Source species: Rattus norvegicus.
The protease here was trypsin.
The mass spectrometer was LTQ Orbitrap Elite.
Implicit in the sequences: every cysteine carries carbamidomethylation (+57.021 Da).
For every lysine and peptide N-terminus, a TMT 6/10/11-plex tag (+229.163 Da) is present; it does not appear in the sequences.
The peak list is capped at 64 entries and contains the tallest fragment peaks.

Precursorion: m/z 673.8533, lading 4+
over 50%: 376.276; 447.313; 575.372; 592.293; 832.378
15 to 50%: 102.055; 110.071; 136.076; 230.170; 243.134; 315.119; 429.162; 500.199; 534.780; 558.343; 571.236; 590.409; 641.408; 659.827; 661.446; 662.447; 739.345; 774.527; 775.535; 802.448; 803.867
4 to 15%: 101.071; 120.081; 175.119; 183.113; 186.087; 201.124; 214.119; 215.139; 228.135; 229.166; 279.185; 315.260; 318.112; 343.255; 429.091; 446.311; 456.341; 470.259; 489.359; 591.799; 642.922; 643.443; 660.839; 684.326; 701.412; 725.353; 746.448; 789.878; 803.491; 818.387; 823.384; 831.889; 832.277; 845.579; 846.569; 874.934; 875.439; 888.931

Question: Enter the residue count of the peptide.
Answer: It has 20 residues.

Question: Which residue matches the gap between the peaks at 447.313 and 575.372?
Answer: The observed gap, 128.059, agrees with the residue mass of glutamine (Q), 128.059.

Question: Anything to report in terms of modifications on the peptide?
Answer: Negative.

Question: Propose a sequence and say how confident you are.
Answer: GATELTHEDYMEGILEVQAK 99%

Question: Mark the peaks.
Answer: imm Q at 101.071, imm E at 102.055, imm H at 110.071, imm Y at 136.076, int LT at 215.139, int VQ at 228.135, tag ion at 230.170, int EL at 243.134, int MEG at 318.112, y1 at 376.276, y2 at 447.313, b7++ at 470.259, b8++ at 534.780, y3-NH3 at 558.343, y3 at 575.372, b9++ at 592.293, b11++ at 739.345, b6 at 802.448, y5 at 803.491, b12++ at 803.867, b13++ at 832.378

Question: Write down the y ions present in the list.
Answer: y1, y2, y3 and y5.

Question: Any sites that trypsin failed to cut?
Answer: No.

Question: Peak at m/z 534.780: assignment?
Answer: The peak at m/z 534.780 is assigned to b8++, which represents the first 8 residues (GATELTHE), charge 2+.

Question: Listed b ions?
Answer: b6, b7, b8, b9, b11, b12 and b13.